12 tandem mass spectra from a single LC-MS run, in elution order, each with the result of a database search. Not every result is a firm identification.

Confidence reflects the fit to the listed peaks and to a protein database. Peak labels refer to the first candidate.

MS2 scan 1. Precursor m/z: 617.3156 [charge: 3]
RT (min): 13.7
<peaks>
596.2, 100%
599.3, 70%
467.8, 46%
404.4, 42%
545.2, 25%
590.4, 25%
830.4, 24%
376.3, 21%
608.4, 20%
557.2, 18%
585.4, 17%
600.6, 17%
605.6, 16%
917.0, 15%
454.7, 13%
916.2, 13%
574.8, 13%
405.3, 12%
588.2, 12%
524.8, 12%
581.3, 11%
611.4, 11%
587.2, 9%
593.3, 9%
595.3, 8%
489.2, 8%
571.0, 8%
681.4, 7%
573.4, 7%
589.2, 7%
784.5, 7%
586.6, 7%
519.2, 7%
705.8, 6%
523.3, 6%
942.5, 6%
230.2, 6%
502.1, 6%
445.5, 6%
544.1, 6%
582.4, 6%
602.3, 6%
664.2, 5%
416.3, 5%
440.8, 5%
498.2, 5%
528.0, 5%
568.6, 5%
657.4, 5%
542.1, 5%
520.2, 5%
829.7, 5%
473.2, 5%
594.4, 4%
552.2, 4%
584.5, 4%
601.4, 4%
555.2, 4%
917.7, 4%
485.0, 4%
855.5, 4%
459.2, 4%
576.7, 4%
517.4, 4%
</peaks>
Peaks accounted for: y1 (376.3), b2 (416.3), b8++ (454.7), a3 (459.2), b9++ (498.2), y2 (523.3), b10-H2O++ (524.8), y9++ (585.4), p-H2O+++ (611.4), b5 (681.4), y4 (784.5), y5 (855.5), y6 (942.5)
Rank 1: (+229.16)-ADAGHAGVSANM(+15.99)M(+15.99)K(+229.16) (confidence 99%)
Share of listed intensity explained: 15%

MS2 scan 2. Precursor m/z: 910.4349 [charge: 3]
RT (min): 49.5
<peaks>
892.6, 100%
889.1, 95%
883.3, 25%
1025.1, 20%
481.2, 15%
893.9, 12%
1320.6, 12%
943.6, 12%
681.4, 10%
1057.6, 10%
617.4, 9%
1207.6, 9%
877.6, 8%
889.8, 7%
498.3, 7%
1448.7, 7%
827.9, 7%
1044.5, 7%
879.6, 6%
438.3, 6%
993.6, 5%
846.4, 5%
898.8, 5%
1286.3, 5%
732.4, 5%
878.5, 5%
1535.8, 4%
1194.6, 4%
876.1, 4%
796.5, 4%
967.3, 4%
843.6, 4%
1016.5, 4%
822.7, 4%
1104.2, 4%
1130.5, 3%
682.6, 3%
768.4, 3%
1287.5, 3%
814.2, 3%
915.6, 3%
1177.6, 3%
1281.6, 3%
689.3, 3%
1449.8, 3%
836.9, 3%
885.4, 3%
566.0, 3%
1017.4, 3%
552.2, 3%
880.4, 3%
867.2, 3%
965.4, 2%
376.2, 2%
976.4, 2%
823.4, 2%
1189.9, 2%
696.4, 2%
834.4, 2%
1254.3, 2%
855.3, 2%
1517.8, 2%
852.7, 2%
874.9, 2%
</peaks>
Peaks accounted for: y4 (681.4), y4 M+1 (682.6), b11++ (768.4), y5 (796.5), b12++ (836.9), y12++ (843.6), b13++ (893.9), b6 (915.6), y6 (943.6), y14++ (965.4), b15++ (1025.1), b7 (1044.5), y7 (1057.6), b17++ (1104.2), y8 (1194.6), b8 (1207.6), y9 (1281.6), b9 (1320.6), b10 (1448.7), b10 M+1 (1449.8), b11-H2O (1517.8), b11 (1535.8)
Rank 1: (+229.16)-QNAQEDEYIQSHNFDSAM(+15.99)K(+229.16) (confidence 99%)
Share of listed intensity explained: 27%

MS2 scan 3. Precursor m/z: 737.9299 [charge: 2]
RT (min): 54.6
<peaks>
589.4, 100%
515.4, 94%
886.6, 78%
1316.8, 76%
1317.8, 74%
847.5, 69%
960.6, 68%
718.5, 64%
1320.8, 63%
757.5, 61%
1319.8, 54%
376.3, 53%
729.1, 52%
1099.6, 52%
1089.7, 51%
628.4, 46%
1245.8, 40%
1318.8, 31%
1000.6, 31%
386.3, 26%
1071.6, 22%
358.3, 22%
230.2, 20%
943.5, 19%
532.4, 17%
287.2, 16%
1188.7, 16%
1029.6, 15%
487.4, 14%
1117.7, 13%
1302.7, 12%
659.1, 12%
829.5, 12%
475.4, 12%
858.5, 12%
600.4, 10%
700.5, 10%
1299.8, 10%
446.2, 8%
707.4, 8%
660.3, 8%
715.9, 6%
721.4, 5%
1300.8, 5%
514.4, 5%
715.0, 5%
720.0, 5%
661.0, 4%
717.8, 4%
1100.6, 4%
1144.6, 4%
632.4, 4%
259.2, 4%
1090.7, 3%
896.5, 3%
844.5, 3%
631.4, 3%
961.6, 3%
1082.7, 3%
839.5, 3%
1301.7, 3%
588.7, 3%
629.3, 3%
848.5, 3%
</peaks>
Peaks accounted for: a1 (259.2), b1 (287.2), a2 or y1-H2O (358.3), y1 (376.3), b2 (386.3), y2 (475.4), a3 (487.4), y3-H2O (514.4), b3 (515.4), y3 (532.4), y4 (589.4), a4 (600.4), b4 (628.4), b4 M+1 (629.3), y5-H2O (700.5), y5 (718.5), p-H2O++ (729.1), b5 (757.5), y6-H2O (829.5), y6 (847.5), y6 M+1 (848.5), a6 (858.5), b6 (886.6), b7 (943.5), y7 (960.6), y7 M+1 (961.6), b8 (1000.6), y8-H2O or a9 (1071.6), y8 (1089.7), y8 M+1 (1090.7), b9 (1099.6), b9 M+1 (1100.6), y9 (1188.7)
Rank 1: (+229.16)-GVEIEEGGVK(+229.16) (confidence 99%)
Share of listed intensity explained: 67%

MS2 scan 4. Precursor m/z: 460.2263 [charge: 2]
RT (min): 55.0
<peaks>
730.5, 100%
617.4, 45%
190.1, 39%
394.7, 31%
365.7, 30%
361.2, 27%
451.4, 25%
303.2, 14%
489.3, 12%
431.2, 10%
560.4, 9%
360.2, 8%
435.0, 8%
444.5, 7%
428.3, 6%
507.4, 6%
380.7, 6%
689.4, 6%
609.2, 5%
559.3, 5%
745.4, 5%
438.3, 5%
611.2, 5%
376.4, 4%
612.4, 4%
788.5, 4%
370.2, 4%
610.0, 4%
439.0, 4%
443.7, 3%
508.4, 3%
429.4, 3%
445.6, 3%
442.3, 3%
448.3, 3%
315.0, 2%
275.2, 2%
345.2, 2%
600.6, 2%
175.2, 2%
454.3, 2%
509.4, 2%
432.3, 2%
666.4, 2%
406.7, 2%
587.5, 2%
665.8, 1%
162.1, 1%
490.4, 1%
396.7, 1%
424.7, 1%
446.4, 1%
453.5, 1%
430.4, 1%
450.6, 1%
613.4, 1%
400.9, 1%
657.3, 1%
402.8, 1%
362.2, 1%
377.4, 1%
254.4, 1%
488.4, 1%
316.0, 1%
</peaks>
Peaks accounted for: y1 (175.2), b1 (190.1), a2 (275.2), b2 (303.2), b3 (360.2), y2 (361.2), y2 M+1 (362.2), y6++ (365.7), b4 (431.2), b4 M+1 (432.3), p-H2O++ (451.4), y3 (489.3), y3 M+1 (490.4), b5 (559.3), y4 (560.4), y5 (617.4), y6 (730.5), b6 (745.4)
Rank 1: (+42.01)-M(+15.99)LGAQWR (confidence 99%)
Share of listed intensity explained: 68%

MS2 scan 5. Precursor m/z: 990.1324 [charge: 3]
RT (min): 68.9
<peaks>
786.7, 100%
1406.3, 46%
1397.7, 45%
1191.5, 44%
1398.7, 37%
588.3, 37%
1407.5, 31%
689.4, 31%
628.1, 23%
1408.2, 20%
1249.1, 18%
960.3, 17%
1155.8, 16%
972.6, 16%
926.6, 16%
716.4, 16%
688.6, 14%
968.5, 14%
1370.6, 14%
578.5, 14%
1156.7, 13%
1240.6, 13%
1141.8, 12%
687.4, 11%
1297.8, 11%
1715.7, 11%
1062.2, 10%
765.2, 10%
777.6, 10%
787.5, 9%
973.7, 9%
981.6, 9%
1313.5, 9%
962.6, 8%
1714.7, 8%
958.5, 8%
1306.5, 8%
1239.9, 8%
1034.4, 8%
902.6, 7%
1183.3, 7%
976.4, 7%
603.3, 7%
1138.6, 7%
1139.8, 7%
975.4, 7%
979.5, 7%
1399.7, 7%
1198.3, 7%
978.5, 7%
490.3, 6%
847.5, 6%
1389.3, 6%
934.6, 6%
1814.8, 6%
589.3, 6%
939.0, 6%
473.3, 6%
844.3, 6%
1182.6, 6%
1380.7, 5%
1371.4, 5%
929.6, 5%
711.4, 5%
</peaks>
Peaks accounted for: b2 (473.3), y2 (490.3), y7++ (578.5), b3 (588.3), b3 M+1 (589.3), y8++ (628.1), b4 (687.4), y4 (716.4), y11-H2O++ (777.6), y11++ (786.7), y12++ (844.3), b5 (847.5), y5 (902.6), b6 (934.6), y7-NH3 (1138.6), y17++ (1141.8), y7 (1155.8), y7 M+1 (1156.7), y18++ (1191.5), y20++ (1313.5), b10-NH3 (1380.7), b10 (1397.7), b10 M+1 (1398.7), b13 (1714.7)
Rank 1: (+229.16)-NEDVC(+57.02)SC(+57.02)STDTSEVPRWPENK(+229.16) (confidence 99%)
Share of listed intensity explained: 49%

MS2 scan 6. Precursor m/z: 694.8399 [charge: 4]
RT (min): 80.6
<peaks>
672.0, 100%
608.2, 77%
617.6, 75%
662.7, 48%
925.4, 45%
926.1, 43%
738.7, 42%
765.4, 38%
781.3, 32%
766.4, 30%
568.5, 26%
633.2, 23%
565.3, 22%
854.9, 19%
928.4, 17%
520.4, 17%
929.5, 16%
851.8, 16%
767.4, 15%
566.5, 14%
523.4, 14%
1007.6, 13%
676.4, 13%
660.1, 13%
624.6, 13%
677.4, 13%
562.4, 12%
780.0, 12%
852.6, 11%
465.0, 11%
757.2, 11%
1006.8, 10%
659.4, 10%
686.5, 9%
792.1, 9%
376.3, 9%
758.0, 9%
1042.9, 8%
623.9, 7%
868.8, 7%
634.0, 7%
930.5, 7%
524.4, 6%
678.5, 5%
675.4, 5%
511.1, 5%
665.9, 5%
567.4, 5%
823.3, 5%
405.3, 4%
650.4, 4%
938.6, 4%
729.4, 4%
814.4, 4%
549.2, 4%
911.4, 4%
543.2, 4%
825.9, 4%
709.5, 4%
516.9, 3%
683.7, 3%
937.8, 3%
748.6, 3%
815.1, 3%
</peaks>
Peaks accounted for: y3 (405.3), y7++ (465.0), y4 (565.3), b9++ (633.2), y11++ (660.1), b4 (676.4), y13++ (757.2), y6 (765.4), b13++ (823.3), b14++ (851.8), y7-NH3 (911.4), b15++ (925.4), y7 (928.4), b16++ (1006.8)
Rank 1: (+229.16)-FVAEQVSHHPPVSGFYAEC(+57.02)TER (confidence 99%)
Share of listed intensity explained: 22%

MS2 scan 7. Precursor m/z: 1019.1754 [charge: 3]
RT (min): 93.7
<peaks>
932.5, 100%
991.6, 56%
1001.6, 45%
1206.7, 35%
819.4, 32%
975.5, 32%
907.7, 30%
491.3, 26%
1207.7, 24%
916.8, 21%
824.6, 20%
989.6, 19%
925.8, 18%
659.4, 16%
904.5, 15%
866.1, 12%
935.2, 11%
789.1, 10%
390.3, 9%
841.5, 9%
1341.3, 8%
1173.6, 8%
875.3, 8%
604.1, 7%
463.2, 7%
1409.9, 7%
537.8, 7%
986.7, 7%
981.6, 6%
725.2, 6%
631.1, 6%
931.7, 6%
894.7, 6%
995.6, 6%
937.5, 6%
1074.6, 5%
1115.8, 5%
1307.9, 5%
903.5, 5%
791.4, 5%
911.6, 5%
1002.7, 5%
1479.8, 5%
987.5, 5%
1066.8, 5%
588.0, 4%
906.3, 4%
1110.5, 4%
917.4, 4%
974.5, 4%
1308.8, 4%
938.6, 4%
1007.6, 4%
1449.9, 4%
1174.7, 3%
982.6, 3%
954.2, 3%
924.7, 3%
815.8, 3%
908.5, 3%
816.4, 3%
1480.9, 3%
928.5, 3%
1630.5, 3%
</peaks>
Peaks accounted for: b3 (491.3), b9++ (537.8), y9++ (604.1), b11++ (631.1), b12++ (659.4), b14++ (789.1), y5-H2O (819.4), b15++ (824.6), b16-H2O++ (866.1), y6 (924.7), b17++ (925.8), b8 (937.5), b8 M+1 (938.6), y7 (981.6), y7 M+1 (982.6), y17++ (991.6), b9 (1074.6), b10 (1173.6), b10 M+1 (1174.7), y9 (1206.7), y9 M+1 (1207.7), y10 (1307.9), y10 M+1 (1308.8), y12 (1479.8), y12 M+1 (1480.9)
Rank 1: (+229.16)-FGGSGGMNHVSGMQATTPQGSNYALK(+229.16) (confidence 99%)
Share of listed intensity explained: 43%

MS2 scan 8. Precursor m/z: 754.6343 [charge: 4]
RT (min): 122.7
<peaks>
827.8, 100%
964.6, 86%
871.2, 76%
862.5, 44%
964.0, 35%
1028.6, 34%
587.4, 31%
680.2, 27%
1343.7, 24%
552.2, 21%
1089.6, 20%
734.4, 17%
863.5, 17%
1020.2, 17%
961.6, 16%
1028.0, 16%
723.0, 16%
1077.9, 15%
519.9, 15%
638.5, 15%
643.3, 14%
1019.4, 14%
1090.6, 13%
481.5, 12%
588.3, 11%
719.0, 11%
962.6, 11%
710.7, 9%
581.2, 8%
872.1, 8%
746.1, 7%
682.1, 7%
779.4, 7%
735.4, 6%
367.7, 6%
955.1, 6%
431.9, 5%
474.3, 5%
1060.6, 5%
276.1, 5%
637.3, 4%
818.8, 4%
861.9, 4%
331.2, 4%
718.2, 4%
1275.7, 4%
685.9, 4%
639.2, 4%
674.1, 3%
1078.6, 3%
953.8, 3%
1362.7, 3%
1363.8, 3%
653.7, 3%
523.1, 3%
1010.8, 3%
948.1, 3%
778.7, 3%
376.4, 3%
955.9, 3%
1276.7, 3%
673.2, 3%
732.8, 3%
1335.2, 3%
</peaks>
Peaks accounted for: y2 (331.2), b2 (474.3), b6++ (481.5), y14+++ (519.9), y15+++ (552.2), b3 (587.4), b3 M+1 (588.3), b8++ (638.5), y17+++ (643.3), y13++ (710.7), y19+++ (719.0), b4 (734.4), b4 M+1 (735.4), y15++ (827.8), b5 (862.5), b5 M+1 (863.5), y16++ (871.2), y17-H2O++ (955.1), b6 (961.6), y17++ (964.0), y18++ or b15++ (1028.0), y19++ (1077.9), b7 (1089.6), b7 M+1 (1090.6), b8 (1275.7), b9 (1362.7), b9 M+1 (1363.8)
Rank 1: (+229.16)-DEIFQVQWSPHNETILASSGTDRR (confidence 99%)
Share of listed intensity explained: 61%

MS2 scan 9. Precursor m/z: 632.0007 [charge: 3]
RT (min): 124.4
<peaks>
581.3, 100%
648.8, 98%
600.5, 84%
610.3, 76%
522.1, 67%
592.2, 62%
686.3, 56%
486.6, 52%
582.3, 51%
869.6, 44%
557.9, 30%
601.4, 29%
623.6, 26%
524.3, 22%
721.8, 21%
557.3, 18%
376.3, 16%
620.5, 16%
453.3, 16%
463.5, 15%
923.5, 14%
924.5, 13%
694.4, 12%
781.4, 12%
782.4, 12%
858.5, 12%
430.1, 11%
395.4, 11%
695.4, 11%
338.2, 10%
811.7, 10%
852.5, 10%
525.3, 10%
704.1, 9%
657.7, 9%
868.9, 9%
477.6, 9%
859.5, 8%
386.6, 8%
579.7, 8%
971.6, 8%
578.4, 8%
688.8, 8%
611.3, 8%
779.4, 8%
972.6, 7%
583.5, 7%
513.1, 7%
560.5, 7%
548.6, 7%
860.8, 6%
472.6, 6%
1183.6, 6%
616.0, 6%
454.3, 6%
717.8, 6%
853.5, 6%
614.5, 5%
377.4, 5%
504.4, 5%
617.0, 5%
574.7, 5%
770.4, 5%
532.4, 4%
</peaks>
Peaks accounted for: y2 (338.2), y3 (453.3), y3 M+1 (454.3), b7++ (486.6), b8-H2O++ (513.1), b8++ (522.1), y4 (524.3), y4 M+1 (525.3), b9-H2O++ (548.6), b3-NH3 or b9++ (557.3), y5 (581.3), y5 M+1 (582.3), b10-H2O++ (592.2), b11++ (657.7), b12++ (686.3), y6 (694.4), y7 (781.4), y8 (852.5), y8 M+1 (853.5), b6 (858.5), y9 (923.5), b7 (971.6), b10-NH3 (1183.6)
Rank 1: (+229.16)-QSELNGIAASLGADYR (confidence 90%)
Share of listed intensity explained: 45%

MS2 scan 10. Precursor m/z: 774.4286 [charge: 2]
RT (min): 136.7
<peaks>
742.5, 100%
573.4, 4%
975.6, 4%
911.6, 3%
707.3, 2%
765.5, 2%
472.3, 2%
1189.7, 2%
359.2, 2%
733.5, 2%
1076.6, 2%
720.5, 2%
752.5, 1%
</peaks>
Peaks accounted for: b1 (359.2), b2 (472.3), b3 (573.4), b6 (911.6), y8 (975.6), y9 (1076.6), y10 (1189.7)
Rank 1: (+229.16)-ELTPLQAMM(+15.99)LR (confidence 45%) or (+229.16)-ELTPLQAM(+15.99)MLR (confidence 45%)

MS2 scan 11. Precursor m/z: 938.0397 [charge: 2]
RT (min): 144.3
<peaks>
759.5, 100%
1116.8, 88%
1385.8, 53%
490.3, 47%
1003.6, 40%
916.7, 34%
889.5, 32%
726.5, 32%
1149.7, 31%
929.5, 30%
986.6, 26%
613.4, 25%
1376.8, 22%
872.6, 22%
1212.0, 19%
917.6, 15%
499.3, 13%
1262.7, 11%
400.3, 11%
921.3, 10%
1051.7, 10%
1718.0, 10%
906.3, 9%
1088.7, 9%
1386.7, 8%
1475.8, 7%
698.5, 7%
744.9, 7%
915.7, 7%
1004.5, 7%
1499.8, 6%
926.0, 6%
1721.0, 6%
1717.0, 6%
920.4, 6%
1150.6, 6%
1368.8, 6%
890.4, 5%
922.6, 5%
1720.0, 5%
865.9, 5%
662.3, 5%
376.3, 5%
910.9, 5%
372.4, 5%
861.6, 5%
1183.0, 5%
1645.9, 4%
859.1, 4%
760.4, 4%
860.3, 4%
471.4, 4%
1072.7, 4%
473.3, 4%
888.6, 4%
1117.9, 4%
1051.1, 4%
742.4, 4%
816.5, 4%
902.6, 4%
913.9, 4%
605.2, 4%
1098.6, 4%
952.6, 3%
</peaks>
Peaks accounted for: a2 (372.4), y1 (376.3), b2 (400.3), a3 (471.4), y2-NH3 (473.3), y2 (490.3), b3 (499.3), b4 (613.4), y4 (662.3), a5 (698.5), b5 (726.5), y5-NH3 (742.4), y5 (759.5), y5 M+1 (760.4), a6 (861.6), y6 (872.6), b6 (889.5), b6 M+1 (890.4), y7 (986.6), b7 (1003.6), b7 M+1 (1004.5), a8 (1088.7), b8 (1116.8), b8 M+1 (1117.9), y8 (1149.7), y8 M+1 (1150.6), y9 (1262.7), b11-NH3 (1368.8), y10 (1376.8), b11 (1385.8), b11 M+1 (1386.7), y11 (1475.8), b12 (1499.8)
Rank 1: (+229.16)-GLVNLYNLPGDNK(+229.16) (confidence 99%)
Share of listed intensity explained: 72%

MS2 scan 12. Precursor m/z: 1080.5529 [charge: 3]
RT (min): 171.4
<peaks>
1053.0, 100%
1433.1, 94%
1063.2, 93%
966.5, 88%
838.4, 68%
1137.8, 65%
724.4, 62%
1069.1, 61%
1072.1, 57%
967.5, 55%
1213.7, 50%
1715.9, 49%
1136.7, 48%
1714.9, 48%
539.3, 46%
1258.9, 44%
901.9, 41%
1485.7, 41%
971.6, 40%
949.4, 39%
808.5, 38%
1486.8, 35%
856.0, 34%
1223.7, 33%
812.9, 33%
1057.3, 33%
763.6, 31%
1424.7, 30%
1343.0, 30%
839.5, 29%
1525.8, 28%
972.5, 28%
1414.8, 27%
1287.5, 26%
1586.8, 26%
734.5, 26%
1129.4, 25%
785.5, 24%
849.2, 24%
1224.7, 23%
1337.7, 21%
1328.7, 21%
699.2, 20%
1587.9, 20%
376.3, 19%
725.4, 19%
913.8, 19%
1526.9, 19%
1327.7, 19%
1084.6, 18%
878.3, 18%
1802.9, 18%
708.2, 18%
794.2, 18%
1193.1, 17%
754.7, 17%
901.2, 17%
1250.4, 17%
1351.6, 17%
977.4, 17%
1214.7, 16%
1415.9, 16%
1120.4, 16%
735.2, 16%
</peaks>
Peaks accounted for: y1 (376.3), y2 (539.3), y4 (724.4), y4 M+1 (725.4), y12++ (763.6), b12++ (794.2), b5 (808.5), y5 (838.4), y5 M+1 (839.5), b13-H2O++ (849.2), y14++ (878.3), b14++ (901.9), y15++ (913.8), y6 (966.5), y6 M+1 (967.5), b6 (971.6), b6 M+1 (972.5), b17++ (1053.0), b18-H2O++ (1072.1), b7 (1084.6), y8 (1136.7), b19++ (1137.8), b8 (1213.7), b8 M+1 (1214.7), y9 (1223.7), y9 M+1 (1224.7), b21++ (1258.9), b22++ (1287.5), b9 (1327.7), y10 (1337.7), b23++ (1351.6), b10 (1414.8), b10 M+1 (1415.9), b24++ (1433.1), b11 (1485.7), b11 M+1 (1486.8), y12 (1525.8), y12 M+1 (1526.9), b12 (1586.8), b12 M+1 (1587.9), b13 (1714.9), b13 M+1 (1715.9)
Rank 1: (+229.16)-FINGFYLENSATQSTNSGIQNGQYK(+229.16) (confidence 99%)
Share of listed intensity explained: 72%

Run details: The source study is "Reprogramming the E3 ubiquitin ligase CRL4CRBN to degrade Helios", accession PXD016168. Organism: Homo sapiens. Enzymatic digestion was performed using trypsin. Run on Orbitrap Fusion Lumos, fragmented with CID. Low-resolution MS/MS; allow 0.5 m/z on fragment masses.